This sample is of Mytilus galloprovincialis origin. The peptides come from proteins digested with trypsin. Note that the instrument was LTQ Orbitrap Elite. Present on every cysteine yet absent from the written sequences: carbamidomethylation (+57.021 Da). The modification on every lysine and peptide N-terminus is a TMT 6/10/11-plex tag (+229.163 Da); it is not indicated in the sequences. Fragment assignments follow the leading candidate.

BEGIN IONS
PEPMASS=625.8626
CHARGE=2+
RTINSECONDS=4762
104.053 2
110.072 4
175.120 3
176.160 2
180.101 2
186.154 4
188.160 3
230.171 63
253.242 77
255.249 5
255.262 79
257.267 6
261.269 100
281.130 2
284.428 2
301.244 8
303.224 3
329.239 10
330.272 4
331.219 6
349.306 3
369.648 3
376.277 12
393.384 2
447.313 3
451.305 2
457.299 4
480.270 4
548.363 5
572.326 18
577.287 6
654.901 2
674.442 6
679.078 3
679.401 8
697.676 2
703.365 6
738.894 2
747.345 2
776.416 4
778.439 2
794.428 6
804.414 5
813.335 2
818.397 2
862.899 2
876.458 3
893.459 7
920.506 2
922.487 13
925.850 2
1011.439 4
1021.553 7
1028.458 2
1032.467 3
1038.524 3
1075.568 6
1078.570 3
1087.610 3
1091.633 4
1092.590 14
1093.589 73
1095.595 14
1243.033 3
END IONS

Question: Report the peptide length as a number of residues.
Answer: A total of 7 residues.

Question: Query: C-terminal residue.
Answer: K (lysine).

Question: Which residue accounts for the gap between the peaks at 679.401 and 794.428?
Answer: The spacing of 115.027 matches aspartate (D), whose residue mass is 115.027.

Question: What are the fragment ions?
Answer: 376.277 y1 | 447.313 y2 | 548.363 y3 | 679.401 y4 | 794.428 y5 | 922.487 y6 | 329.239 b1 | 457.299 b2 | 572.326 b3 | 703.365 b4 | 804.414 b5 | 776.416 y5-H2O | 301.244 a1 | 104.053 M immonium | 230.171 intact tag

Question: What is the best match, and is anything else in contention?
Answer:
- VQDMTAK | secure, 99%

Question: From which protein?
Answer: EML-like second beta-propeller domain-containing protein (MGAL_10B092170B, A0A8B6GWZ7), residues 871 to 877 (shared; other genes: 1).

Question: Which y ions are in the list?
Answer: y1, y2, y3, y4, y5 and y6.

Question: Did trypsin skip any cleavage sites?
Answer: Zero.

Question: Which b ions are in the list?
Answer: b1, b2, b3, b4 and b5.